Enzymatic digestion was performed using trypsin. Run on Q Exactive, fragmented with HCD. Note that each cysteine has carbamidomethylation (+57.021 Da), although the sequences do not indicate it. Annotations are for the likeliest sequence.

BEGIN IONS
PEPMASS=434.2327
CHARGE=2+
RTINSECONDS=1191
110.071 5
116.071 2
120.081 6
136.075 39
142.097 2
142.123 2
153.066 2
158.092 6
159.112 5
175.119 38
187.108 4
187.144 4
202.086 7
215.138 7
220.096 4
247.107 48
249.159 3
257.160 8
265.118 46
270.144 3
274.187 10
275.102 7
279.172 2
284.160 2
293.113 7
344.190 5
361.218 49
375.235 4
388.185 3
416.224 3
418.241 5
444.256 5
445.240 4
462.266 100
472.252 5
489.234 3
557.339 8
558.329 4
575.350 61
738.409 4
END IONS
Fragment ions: y4 = 462.266, y5 = 575.350, y3 = 361.218, a2 = 265.118, Y immonium = 136.075, y1 = 175.119, y2 = 274.187, y2-NH3 = 257.160, y5-H2O = 557.339, b2 = 293.113, internal-LT = 215.138, b2-H2O = 275.102, y1-NH3 = 158.092, y3-NH3 = 344.190, y4-H2O = 444.256, internal-SV-CO = 159.112, internal-LT-CO = 187.144, y4-NH3 = 445.240, internal-SV = 187.108, y6 = 738.409, b4-H2O = 489.234, b3-H2O = 388.185, y5-H2O++ = 279.172
Call: EYLTSVR (prob. 99%)
Elemental formula: C38H62N10O13
Theoretical neutral mass: 866.4498 Da
Share of listed intensity explained: 80%
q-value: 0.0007
Stretches of unproven order: none